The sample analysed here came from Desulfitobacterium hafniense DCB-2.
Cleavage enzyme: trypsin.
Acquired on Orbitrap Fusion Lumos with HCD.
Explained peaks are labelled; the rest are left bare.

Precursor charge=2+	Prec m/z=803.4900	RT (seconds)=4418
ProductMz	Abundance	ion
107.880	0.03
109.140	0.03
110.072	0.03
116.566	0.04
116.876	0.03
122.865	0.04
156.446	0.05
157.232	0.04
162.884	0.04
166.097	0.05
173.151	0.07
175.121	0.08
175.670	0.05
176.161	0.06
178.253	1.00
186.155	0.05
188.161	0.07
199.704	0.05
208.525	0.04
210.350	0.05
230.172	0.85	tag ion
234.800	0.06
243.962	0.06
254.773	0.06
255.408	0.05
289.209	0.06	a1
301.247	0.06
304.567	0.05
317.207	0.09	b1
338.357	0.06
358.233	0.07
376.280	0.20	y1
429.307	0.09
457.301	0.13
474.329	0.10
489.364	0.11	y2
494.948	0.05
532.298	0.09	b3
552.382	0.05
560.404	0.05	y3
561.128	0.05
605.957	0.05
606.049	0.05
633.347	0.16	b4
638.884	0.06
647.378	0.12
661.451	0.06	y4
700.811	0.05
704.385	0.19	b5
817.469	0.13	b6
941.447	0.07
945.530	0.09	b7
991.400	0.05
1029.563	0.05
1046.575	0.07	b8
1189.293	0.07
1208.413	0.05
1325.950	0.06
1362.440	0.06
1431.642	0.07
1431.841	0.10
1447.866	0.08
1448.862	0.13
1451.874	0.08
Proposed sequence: [TMT6plex]-STNTALQTAIK[TMT6plex]
ID confidence: very high, 99%
Not ruled out: none
Modified residues: a TMT 6/10/11-plex tag on the N-terminus and a TMT 6/10/11-plex tag on K11; Molecular formula: C64[13C]8H126N16[15N]2O22; Theoretical neutral mass: 1604.9503 Da; Matched intensity: 35%; Cleavages seen: 9 of 10; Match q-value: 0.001; Organism: Desulfitobacterium hafniense; Neutral mass: 1604.965 Da; Order taken from the database: T2-N3